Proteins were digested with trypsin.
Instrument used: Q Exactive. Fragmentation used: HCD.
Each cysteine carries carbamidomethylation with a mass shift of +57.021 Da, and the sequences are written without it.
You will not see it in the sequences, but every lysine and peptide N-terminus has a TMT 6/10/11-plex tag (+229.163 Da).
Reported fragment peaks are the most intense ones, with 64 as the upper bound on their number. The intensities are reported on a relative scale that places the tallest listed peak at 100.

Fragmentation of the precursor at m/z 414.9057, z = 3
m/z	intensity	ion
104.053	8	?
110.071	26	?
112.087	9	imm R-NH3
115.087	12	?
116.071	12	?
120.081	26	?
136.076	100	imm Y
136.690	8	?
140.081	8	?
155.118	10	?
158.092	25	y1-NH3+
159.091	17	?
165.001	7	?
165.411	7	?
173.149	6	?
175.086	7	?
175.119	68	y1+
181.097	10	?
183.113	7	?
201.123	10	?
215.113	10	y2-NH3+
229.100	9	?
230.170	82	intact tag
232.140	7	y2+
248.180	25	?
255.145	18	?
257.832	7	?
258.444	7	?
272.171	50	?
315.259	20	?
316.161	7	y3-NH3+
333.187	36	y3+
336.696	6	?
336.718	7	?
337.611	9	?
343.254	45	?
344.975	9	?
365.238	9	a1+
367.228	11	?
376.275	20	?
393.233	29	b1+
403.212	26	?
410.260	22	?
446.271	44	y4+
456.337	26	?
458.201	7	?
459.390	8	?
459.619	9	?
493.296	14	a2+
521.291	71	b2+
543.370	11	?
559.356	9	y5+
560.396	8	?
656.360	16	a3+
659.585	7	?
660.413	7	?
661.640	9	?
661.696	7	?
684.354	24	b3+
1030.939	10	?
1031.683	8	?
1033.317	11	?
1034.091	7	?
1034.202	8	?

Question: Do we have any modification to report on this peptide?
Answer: Negative.

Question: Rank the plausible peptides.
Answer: YQYLLTGR (0.99)

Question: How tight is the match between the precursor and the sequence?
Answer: The expected m/z is 414.9063, making the error -1.5 ppm.

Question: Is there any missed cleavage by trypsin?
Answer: It has none.

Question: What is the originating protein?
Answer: Metalloproteinase inhibitor 3 (Timp3, P39876), residues 100 to 107.